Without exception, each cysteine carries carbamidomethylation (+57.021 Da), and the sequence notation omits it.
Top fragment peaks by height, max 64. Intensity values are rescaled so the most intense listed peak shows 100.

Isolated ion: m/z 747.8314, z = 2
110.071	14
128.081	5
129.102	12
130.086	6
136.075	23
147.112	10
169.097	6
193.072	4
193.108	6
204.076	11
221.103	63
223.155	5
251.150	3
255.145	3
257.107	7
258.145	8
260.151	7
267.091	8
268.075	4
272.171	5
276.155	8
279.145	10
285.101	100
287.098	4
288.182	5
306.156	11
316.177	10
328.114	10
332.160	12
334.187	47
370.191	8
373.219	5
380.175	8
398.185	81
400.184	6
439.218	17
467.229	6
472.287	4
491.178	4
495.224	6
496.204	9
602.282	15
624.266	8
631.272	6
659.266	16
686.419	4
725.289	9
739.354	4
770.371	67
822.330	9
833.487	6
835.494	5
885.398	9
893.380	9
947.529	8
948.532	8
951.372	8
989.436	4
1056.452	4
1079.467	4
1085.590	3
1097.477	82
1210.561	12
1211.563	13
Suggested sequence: M(+15.99)HIPDDPAYYEK, 99%
Molecular formula: C67H95N15O22S
Monoisotopic mass: 1493.6497 Da
Intensity explained: 81%
Precursor neutral mass: 1493.648 Da
Fragment assignments: {"110.071": "imm. H", "129.102": "y1-H2O", "130.086": "y1-NH3", "136.075": "imm. Y", "147.112": "y1", "169.097": "int PA", "221.103": "b2-CH4SO", "223.155": "int HI-CO", "251.150": "int HI", "257.107": "a2", "258.145": "y2-H2O", "267.091": "b2-H2O", "276.155": "y2", "285.101": "b2", "328.114": "int PDD", "332.160": "int PAY", "334.187": "b3-CH4SO", "370.191": "a3", "380.175": "b3-H2O", "398.185": "b3", "439.218": "y3", "495.224": "int PAYY", "496.204": "int PDDPA", "602.282": "y4", "624.266": "int PAYYE", "659.266": "int PDDPAY", "725.289": "b6", "770.371": "y6", "885.398": "y7", "893.380": "b8", "1056.452": "b9", "1079.467": "y9-H2O", "1097.477": "y9", "1210.561": "y10", "1211.563": "y10 13C"}

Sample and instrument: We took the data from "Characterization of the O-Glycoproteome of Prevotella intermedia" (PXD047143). Source species: Prevotella intermedia ATCC 25611 = DSM 20706. Sample conditions: strain: ATCC 25611. Enzymatic digestion was performed using trypsin. Data were collected on Orbitrap Fusion Lumos.